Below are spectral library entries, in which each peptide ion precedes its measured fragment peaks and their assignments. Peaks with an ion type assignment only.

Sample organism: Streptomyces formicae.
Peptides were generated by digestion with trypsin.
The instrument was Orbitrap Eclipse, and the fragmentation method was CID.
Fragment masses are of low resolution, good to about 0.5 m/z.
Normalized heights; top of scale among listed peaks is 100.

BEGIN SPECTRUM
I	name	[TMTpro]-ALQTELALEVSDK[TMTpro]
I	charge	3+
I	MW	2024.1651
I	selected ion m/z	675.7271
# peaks
376.21 = 5.0 b1
451.35 = 50.4 y1
480.81 = 13.9 b6(2+)
516.34 = 71.3 b7(2+)
548.42 = 9.5 y2-H2O
566.36 = 73.6 y2
567.39 = 12.0 y2+i
572.82 = 88.8 b8(2+)
637.52 = 100.0 b9(2+)
645.40 = 20.9 y9-H2O(2+)
653.41 = 72.2 y3
686.88 = 64.4 b10(2+)
721.39 = 5.3 b11-H2O(2+)
730.40 = 77.1 b11(2+)
734.39 = 5.9 y4-H2O
752.42 = 26.5 y4
787.97 = 5.8 b12(2+)
847.45 = 5.8 b5
881.44 = 7.5 y5
960.51 = 9.3 b6
1031.64 = 15.6 b7
1032.59 = 8.2 b7+i
1144.77 = 7.7 b8
1145.61 = 5.7 b8+i
END SPECTRUM
How sure: high

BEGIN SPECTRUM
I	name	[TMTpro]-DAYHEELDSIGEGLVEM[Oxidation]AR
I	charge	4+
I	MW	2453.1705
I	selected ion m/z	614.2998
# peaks
393.17 = 14.1 y3
489.12 = 7.9 y9(2+)
522.20 = 93.5 y4
523.26 = 29.0 y4+i
621.32 = 59.6 y5
622.30 = 15.0 y5+i
639.31 = 15.7 b8(2+)
682.79 = 15.0 b9(2+)
739.37 = 15.9 b10(2+)
767.78 = 14.7 y14(2+) or b11(2+)
791.36 = 8.7 y7 or b4
832.33 = 19.5 y15(2+) or b12(2+)
861.39 = 100.0 b13(2+)
917.38 = 57.2 b14(2+)
END SPECTRUM
How sure: high

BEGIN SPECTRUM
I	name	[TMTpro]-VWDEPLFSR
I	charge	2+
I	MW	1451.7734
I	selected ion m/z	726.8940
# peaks
376.24 = 8.3 a1
404.27 = 34.0 b1
590.35 = 5.1 b2
619.36 = 72.0 y5
705.44 = 100.0 b3
706.31 = 12.3 b3+i
717.90 = 25.8 p-H2O(2+)
730.39 = 8.9 y6-H2O
748.44 = 92.8 y6
834.46 = 61.7 b4
863.48 = 7.2 y7
1044.54 = 9.2 b6
1049.49 = 48.1 y8
1050.49 = 9.6 y8+i
1191.58 = 8.0 b7
1278.63 = 5.8 b8
END SPECTRUM
How sure: high

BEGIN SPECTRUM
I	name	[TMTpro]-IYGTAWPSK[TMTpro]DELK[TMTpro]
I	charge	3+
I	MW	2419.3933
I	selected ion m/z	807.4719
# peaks
390.27 = 12.0 a1
418.29 = 39.9 b1
451.33 = 44.0 y1
452.28 = 14.3 y1+i
564.39 = 40.6 y2
565.36 = 15.6 y2+i
581.29 = 14.0 b2
693.42 = 33.5 y3
712.87 = 100.0 y7(2+)
739.40 = 24.0 b4
792.45 = 16.7 b5-H2O
810.39 = 11.0 b5
841.92 = 10.5 y9(2+)
864.47 = 43.4 b10(2+)
928.89 = 32.5 b11(2+)
985.46 = 39.1 b12(2+)
996.53 = 54.7 b6
997.54 = 16.7 b6+i
1002.04 = 60.2 y12(2+)
1424.84 = 18.2 y7
END SPECTRUM
How sure: high